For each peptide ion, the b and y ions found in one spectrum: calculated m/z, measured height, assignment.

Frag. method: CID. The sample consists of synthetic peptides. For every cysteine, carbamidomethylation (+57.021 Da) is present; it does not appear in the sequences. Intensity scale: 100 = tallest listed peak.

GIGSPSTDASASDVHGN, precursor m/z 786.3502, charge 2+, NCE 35
629.271 100 (y13++)
1257.534 52 (y13)
701.297 22 (y15++)
857.375 18 (y9)
628.269 17 (y6)
699.306 15 (y7)
972.402 14 (y10)
426.210 12 (y4)
1073.449 11 (y11)
1146.491 10 (b13)
672.787 9 (y14++)
541.237 8 (y5)
327.141 8 (y3)
1160.481 7 (y12)
315.166 7 (b4)
715.326 5 (b8)
1401.588 4 (y15)
720.323 4 (b16++)
944.432 4 (b11)
1245.559 4 (b14)
873.395 3 (b10)
1031.464 3 (b12)
757.840 2 (y16++)
412.219 1 (b5)
499.251 1 (b6)
600.299 1 (b7)
1344.566 1 (y14)
537.228 1 (y11++)
1382.618 1 (b15)
228.134 1 (b3)
786.338 1 (y8)
786.363 1 (b9)
429.191 1 (y9++)

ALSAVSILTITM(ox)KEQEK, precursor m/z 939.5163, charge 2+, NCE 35
909.435 100 (y7)
1123.566 76 (y9)
1236.650 70 (y10)
808.387 60 (y6)
1436.766 43 (y12)
1022.519 34 (y8)
847.456 26 (y15++)
533.257 19 (y4)
1349.734 18 (y11)
1474.819 16 (b14)
718.887 14 (y12++)
661.352 14 (y5)
866.464 13 (b16++)
755.466 12 (b8)
768.421 11 (y13++)
856.514 10 (b9)
1602.877 10 (b15)
642.382 9 (b7)
1535.835 8 (y13)
442.266 8 (b5)
1731.920 7 (b16)
803.940 7 (y14++)
529.298 7 (b6)
969.598 7 (b10)
404.214 7 (y3)
1070.646 6 (b11)
1217.681 4 (b12)
675.371 4 (y11++)
1345.776 3 (b13)
343.198 3 (b4)
618.829 2 (y10++)
562.287 2 (y9++)
276.155 2 (y2)
1606.872 2 (y14)
673.392 1 (b13++)
272.160 1 (b3)
1693.904 1 (y15)

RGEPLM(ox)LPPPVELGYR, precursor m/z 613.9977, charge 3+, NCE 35
514.282 100 (y9++)
813.429 45 (b7)
1027.557 24 (y9)
407.218 21 (b7++)
700.345 19 (b6)
350.676 15 (b6++)
455.744 15 (b8++)
930.504 15 (y8)
570.824 11 (y10++)
553.309 6 (b5)
504.271 6 (b9++)
833.437 4 (b15++)
833.452 4 (y7)
602.331 4 (b11++)
723.395 4 (b13++)
666.853 3 (b12++)
644.342 3 (y11++)
465.756 3 (y8++)
1140.641 2 (y10)
395.204 2 (y3)
637.330 1 (y5)
508.288 1 (y4)
749.410 1 (y13++)
751.905 1 (b14++)
552.797 1 (b10++)
277.158 1 (b5++)
343.172 1 (b3)
736.399 1 (y6)
417.229 1 (y7++)
440.225 1 (b4)
910.482 1 (b8)
338.182 1 (y2)
368.703 1 (y6++)
214.130 1 (b2)
175.119 1 (y1)
254.648 1 (y4++)
1007.534 1 (b9)
1332.698 1 (b12)
1104.587 1 (b10)

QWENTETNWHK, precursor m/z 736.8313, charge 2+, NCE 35
672.802 100 (y10++)
685.342 94 (y5)
1158.517 76 (y9)
1029.475 56 (y8)
814.384 48 (y6)
663.779 43 (b10++)
584.294 40 (y4)
915.432 39 (y7)
579.762 30 (y9++)
889.369 28 (b7)
470.251 26 (y3)
515.241 24 (y8++)
284.172 22 (y2)
444.188 20 (b3)
315.145 16 (b2)
1326.550 12 (b10)
788.321 10 (b6)
659.278 9 (b5)
458.220 8 (y7++)
558.231 6 (b4)
1189.491 6 (b9)
1003.412 5 (b8)
1344.597 4 (y10)
343.174 1 (y5++)

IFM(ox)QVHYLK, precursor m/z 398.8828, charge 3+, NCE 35
541.279 100 (y8++)
467.744 95 (y7++)
468.226 27 (b7++)
261.160 12 (b2)
423.260 4 (y3)
560.319 3 (y4)
386.694 3 (b6++)
659.388 3 (y5)
935.444 2 (b7)
147.113 2 (y1)
260.197 1 (y2)
280.663 1 (y4++)
524.768 1 (b8++)
330.197 1 (y5++)
787.446 1 (y6)
536.254 1 (b4)
408.195 1 (b3)
635.322 1 (b5)
212.134 1 (y3++)
772.381 1 (b6)

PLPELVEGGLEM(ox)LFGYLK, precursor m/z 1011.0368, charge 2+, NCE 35
905.968 100 (y16++)
1243.639 31 (y11)
1372.682 22 (y12)
778.435 13 (b7)
480.282 12 (y4)
649.392 11 (b6)
627.350 10 (y5)
1186.618 9 (y10)
1471.750 9 (y13)
740.434 9 (y6)
887.470 8 (y7)
550.324 6 (b5)
1134.604 6 (b11)
423.260 5 (y3)
1541.792 5 (b14)
1761.877 5 (b16)
835.456 4 (b8)
1281.640 4 (b12)
1394.724 4 (b13)
1874.961 3 (b17)
622.323 3 (y11++)
892.477 3 (b9)
1129.596 3 (y9)
736.379 3 (y13++)
437.239 3 (b4)
1584.834 2 (y14)
1810.930 2 (y16)
962.510 1 (y17++)
565.302 1 (y9++)
1598.813 1 (b15)
857.442 1 (y15++)
1016.512 1 (y8)
1713.877 1 (y15)

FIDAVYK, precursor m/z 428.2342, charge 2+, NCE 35
595.309 100 (y5)
261.160 22 (b2)
708.393 7 (y6)
480.282 4 (y4)
376.187 3 (b3)
310.176 3 (y2)
709.356 2 (b6)
409.245 1 (y3)
546.292 1 (b5)
447.224 1 (b4)
147.113 1 (y1)
354.700 1 (y6++)
240.644 1 (y4++)
298.158 1 (y5++)

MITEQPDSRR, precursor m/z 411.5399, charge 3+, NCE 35
494.744 100 (y8++)
379.699 69 (y6++)
551.286 29 (y9++)
245.132 13 (b2)
209.630 5 (y3++)
175.119 4 (y1)
475.222 3 (b4)
444.220 3 (y7++)
315.670 2 (y5++)
346.180 2 (b3)
603.281 2 (b5)
533.279 2 (y4)
267.143 2 (y4++)
331.220 1 (y2)
166.114 1 (y2++)
700.333 1 (b6)
418.252 1 (y3)
815.360 1 (b7)
630.332 1 (y5)
887.433 1 (y7)
758.390 1 (y6)

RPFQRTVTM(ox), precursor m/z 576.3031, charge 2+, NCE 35
493.780 100 (b8++)
995.498 56 (y8)
443.256 23 (b7++)
267.101 23 (y2)
254.161 18 (b2)
343.198 16 (b5++)
393.722 13 (b6++)
898.445 11 (y7)
986.553 11 (b8)
498.253 10 (y8++)
529.288 9 (b4)
685.389 7 (b5)
467.217 7 (y4)
751.377 7 (y6)
401.230 6 (b3)
166.053 4 (y1)
623.318 3 (y5)
366.169 3 (y3)
376.192 3 (y6++)
885.505 1 (b7)
265.148 1 (b4++)
786.437 1 (b6)

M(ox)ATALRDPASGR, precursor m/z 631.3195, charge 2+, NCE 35
487.262 100 (y5)
775.377 69 (b7)
602.289 3 (y6)
758.390 1 (y7)
1087.520 1 (b11)
522.283 1 (y10++)
557.802 1 (y11++)
660.350 1 (b6)
943.467 1 (b9)
515.753 1 (b10++)
1114.596 1 (y11)
319.172 1 (y3)
504.249 1 (b5)
1030.499 1 (b10)
219.080 1 (b2)
390.210 1 (y4)
232.140 1 (y2)
388.192 1 (b7++)
436.241 1 (y8++)
544.264 1 (b11++)
472.237 1 (b9++)
320.127 1 (b3)
1043.559 1 (y10)
872.429 1 (b8)
391.165 1 (b4)
871.474 1 (y8)
942.512 1 (y9)

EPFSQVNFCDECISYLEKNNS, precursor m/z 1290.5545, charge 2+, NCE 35
954.453 100 (y8)
1892.779 78 (y15)
1631.668 55 (y13)
1227.567 46 (y10)
704.357 44 (y6)
1778.736 42 (y14)
867.421 40 (y7)
1103.973 32 (y18++)
1067.537 32 (y9)
1471.637 29 (y12)
591.273 28 (y5)
1356.610 27 (y11)
1991.847 26 (y16)
1876.752 22 (b15)
1238.033 22 (b20++)
1224.499 22 (b10)
462.231 18 (y4)
1177.507 16 (y19++)
1060.457 14 (y17++)
1626.656 13 (b13)
949.441 10 (b8)
688.330 10 (b6)
1226.033 9 (y20++)
1123.990 8 (b18++)
1513.572 7 (b12)
802.373 7 (b7)
996.427 7 (y16++)
1353.542 7 (b11)
946.893 6 (y15++)
589.262 6 (b5)
1713.688 6 (b14)
1181.012 6 (b19++)
1989.836 6 (b16)
1109.472 4 (b9)
816.337 3 (y13++)
736.322 2 (y12++)
461.203 2 (b4)
614.287 1 (y10++)
374.171 1 (b3)

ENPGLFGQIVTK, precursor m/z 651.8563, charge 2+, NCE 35
530.313 100 (y10++)
792.461 36 (y7)
1059.620 18 (y10)
645.393 14 (y6)
511.251 5 (b5)
248.160 4 (y2)
347.229 4 (y3)
460.313 3 (y4)
1055.552 3 (b10)
244.093 3 (b2)
905.545 3 (y8)
962.567 2 (y9)
588.372 2 (y5)
658.320 2 (b6)
398.167 2 (b4)
956.484 1 (b9)
1156.600 1 (b11)
587.335 1 (y11++)
323.200 1 (y6++)
843.400 1 (b8)
715.341 1 (b7)
341.146 1 (b3)
453.276 1 (y8++)
1173.663 1 (y11)

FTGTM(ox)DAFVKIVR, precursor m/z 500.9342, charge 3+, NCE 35
626.840 100 (y11++)
677.363 16 (y12++)
249.123 10 (b2)
416.774 8 (y7++)
598.329 4 (y10++)
547.805 4 (y9++)
669.255 1 (b6)
515.366 1 (y4)
387.271 1 (y3)
175.119 1 (y1)
614.308 1 (b11++)
614.435 1 (y5)
381.255 1 (y6++)
307.721 1 (y5++)
761.503 1 (y6)
407.193 1 (b4)
832.540 1 (y7)
274.187 1 (y2)
258.187 1 (y4++)
740.292 1 (b7)
887.360 1 (b8)
557.766 1 (b10++)
947.567 1 (y8)
986.429 1 (b9)
306.145 1 (b3)
554.228 1 (b5)
1094.603 1 (y9)
1227.608 1 (b11)

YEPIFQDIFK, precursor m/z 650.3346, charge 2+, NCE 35
504.282 100 (y8++)
1007.556 48 (y8)
293.113 14 (b2)
797.419 6 (y6)
294.181 2 (y2)
503.250 2 (b4)
522.292 1 (y4)
910.503 1 (y7)
778.377 1 (b6)
1006.488 1 (b8)
407.265 1 (y3)
1153.556 1 (b9)
390.166 1 (b3)
893.404 1 (b7)
568.803 1 (y9++)
1136.599 1 (y9)
399.213 1 (y6++)
455.755 1 (y7++)